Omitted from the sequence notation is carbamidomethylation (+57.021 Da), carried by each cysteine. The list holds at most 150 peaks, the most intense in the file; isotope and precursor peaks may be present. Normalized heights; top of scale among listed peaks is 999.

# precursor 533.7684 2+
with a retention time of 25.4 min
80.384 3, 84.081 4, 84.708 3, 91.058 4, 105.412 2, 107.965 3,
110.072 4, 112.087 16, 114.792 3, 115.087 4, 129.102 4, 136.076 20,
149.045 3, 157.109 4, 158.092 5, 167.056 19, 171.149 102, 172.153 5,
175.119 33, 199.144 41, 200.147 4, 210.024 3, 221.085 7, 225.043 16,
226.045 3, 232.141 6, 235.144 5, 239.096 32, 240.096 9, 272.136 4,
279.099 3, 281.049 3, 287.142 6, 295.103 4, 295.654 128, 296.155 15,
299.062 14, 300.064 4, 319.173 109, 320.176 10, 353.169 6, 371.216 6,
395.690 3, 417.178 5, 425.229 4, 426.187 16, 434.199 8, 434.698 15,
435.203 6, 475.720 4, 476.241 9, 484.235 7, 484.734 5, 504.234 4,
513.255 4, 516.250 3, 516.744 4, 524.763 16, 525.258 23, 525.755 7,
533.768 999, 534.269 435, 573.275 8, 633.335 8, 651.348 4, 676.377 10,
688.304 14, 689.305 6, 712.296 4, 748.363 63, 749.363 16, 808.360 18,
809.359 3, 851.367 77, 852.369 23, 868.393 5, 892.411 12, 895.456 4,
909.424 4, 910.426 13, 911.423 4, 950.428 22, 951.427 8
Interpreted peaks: 112.087 imm R-NH3 | 136.076 imm Y | 157.109 y1-H2O | 158.092 y1-NH3 | 171.149 a2 | 172.153 a2 13C | 175.119 y1 | 199.144 b2 | 200.147 b2 13C | 232.141 y2 | 272.136 int. DR | 279.099 int. YD | 287.142 y5-NH3(2+) | 295.654 y5(2+) | 296.155 y5(2+) 13C | 319.173 y3 | 320.176 y3 13C | 353.169 y6(2+) | 417.178 y4-NH3 | 426.187 y7-NH3(2+) | 434.199 y4 | 434.698 y7(2+) | 435.203 int. YDR | 475.720 y8-NH3(2+) | 484.235 y8(2+) | 484.734 y8(2+) 13C | 524.763 precursor-H2O(2+) | 525.258 precursor-NH3(2+) | 525.755 precursor-NH3(2+) 13C | 533.768 precursor(2+) | 534.269 int. VYDR | 573.275 y5-NH3 | 633.335 b5 | 688.304 y6-NH3 | 689.305 y6-NH3 13C | 748.363 b6 | 749.363 b6 13C | 851.367 y7-NH3 | 852.369 y7-NH3 13C | 868.393 y7 | 892.411 b8 | 950.428 y8-NH3 | 951.427 y8-NH3 13C
Likeliest peptide: VVYDRDSGR, probability 99%
Chemical formula: C44H71N15O16 | Theoretical neutral mass: 1065.5203 Da | Matched intensity: 90% | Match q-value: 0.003 | Measured neutral mass: 1065.522 Da | Order not fixed by the main ion series: none

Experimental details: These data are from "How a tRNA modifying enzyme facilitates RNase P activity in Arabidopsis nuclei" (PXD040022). The sample analysed here came from Nicotiana benthamiana. Sample conditions: material: leaves; extract: immunoprecipitation. Proteins were digested with trypsin. Mass spectrometer used: Q Exactive.